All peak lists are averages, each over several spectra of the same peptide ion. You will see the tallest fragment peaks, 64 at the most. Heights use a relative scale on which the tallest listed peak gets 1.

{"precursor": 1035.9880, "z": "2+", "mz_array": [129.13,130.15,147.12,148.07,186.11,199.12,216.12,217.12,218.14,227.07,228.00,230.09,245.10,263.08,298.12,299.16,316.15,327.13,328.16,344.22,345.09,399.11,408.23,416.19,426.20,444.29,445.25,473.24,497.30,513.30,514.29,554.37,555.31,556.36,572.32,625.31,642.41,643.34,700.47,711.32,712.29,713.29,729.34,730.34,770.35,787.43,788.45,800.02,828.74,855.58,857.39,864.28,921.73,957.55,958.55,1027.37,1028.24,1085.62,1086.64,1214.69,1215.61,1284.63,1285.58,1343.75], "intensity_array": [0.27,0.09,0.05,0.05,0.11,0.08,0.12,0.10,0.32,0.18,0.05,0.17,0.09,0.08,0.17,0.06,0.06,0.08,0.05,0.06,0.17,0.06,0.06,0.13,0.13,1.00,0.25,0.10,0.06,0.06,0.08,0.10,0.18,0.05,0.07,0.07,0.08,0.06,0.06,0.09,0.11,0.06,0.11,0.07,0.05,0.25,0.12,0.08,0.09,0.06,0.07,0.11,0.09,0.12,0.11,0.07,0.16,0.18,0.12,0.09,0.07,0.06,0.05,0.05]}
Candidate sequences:
1. NDDAGKQQEGAGISQQPEAK (0.99)
PTMs: none
Monoisotopic mass: 2069.9614 Da
Order taken from the database: N1-D2, K6-Q7, G10-A11, G12-I13, P17-E18
Marked peaks: 444.29: y4, 218.14: y2, 129.13: y1-H2O, 787.43: y7, 445.25: y4 13C, 1085.62: y11, 555.31: y5-NH3, 345.09: b3, 230.09: b2, 426.20: y4-H2O, 416.19: b4, 957.55: y9, 788.45: y7 13C, 1086.64: y11 13C, 864.28: y17++, 729.34: b7, 712.29: b7-NH3, 554.37: y5-H2O, 473.24: b5, 828.74: y16++, 1214.69: y12, 711.32: b7-H2O, 921.73: y18++, 327.13: b3-H2O, 800.02: y15++, 857.39: b8, 572.32: y5, 1215.61: y12 13C, 730.34: b7 13C, 1284.63: b13, 700.47: y6, 713.29: b7-NH3 13C, 399.11: b4-NH3, 147.12: y1, 556.36: y5-NH3 13C, 770.35: y7-NH3, 1285.58: b13 13C

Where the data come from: This one is from Zea mays. Fragmented using HCD. MS2 resolution: low (0.5 m/z tolerance).